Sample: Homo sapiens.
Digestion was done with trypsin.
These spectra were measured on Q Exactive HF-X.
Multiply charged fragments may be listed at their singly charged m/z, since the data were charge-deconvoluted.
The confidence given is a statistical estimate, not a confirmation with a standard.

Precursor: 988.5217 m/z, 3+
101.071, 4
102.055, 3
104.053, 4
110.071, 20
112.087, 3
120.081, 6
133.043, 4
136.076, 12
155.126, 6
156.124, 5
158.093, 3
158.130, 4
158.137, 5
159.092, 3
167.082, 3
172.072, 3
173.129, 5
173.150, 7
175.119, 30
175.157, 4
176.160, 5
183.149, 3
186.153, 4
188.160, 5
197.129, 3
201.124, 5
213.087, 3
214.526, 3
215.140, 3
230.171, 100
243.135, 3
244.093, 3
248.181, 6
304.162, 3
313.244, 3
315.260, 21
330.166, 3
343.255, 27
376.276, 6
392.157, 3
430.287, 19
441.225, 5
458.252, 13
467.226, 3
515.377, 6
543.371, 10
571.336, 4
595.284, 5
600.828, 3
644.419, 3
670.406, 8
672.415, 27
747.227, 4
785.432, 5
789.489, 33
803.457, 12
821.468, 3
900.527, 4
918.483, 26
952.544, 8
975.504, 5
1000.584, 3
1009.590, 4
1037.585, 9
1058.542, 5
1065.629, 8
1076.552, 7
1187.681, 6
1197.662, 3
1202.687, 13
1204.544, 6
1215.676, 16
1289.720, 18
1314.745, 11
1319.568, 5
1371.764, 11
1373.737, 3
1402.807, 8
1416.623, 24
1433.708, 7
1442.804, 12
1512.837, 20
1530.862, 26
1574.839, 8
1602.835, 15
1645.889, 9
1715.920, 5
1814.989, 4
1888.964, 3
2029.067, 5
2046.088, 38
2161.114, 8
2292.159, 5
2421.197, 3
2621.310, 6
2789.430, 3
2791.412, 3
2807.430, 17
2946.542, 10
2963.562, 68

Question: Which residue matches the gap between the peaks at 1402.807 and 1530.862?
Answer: That is a gap of 128.055, so it matches glutamine (Q) (residue mass 128.059).

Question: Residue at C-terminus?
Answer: R = arginine.

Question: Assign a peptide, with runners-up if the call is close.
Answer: [TMT6plex]-ISIEMN[Deamidated]GTLEDQLSHLK[TMT6plex]QYER (confidence 99%)

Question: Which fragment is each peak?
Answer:
* 175.119 = y(1)+
* 304.162 = y(2)+
* 467.226 = y(3)+
* 595.284 = y(4)+
* 952.544 = y(5)+
* 1065.629 = y(6)+
* 1202.687 = y(7)+
* 1289.720 = y(8)+
* 1402.807 = y(9)+
* 1530.862 = y(10)+
* 1645.889 = y(11)+
* 2046.088 = y(15)+
* 2161.114 = y(16)+
* 2292.159 = y(17)+
* 2421.197 = y(18)+
* 2621.310 = y(20)+
* 343.255 = b(1)+
* 430.287 = b(2)+
* 543.371 = b(3)+
* 672.415 = b(4)+
* 803.457 = b(5)+
* 918.483 = b(6)+
* 975.504 = b(7)+
* 1076.552 = b(8)+
* 1433.708 = b(11)+
* 2789.430 = b(20)+
* 158.093 = y(1)-NH3+
* 2029.067 = y(15)-NH3+
* 1058.542 = b(8)-H2O+
* 315.260 = a(1)+
* 515.377 = a(3)+
* 644.419 = a(4)+
* 2963.562 = p+
* 173.129 = int. SI-CO
* 197.129 = int. TL-H2O
* 201.124 = int. SI
* 215.140 = int. TL
* 243.135 = int. IE
* 244.093 = int. DQ
* 330.166 = int. SIE
* 101.071 = immonium Q
* 102.055 = immonium E
* 104.053 = immonium M
* 110.071 = immonium H
* 112.087 = immonium R-NH3
* 136.076 = immonium Y
* 230.171 = cleaved tag

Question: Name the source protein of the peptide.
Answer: Alpha-actinin-4 (ACTN4, O43707), residues 675 to 695.

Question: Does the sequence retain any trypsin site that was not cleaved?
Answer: 1, located after K17.

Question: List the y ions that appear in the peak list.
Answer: y1, y2, y3, y4, y5, y6, y7, y8, y9, y10, y11, y15, y16, y17, y18 and y20.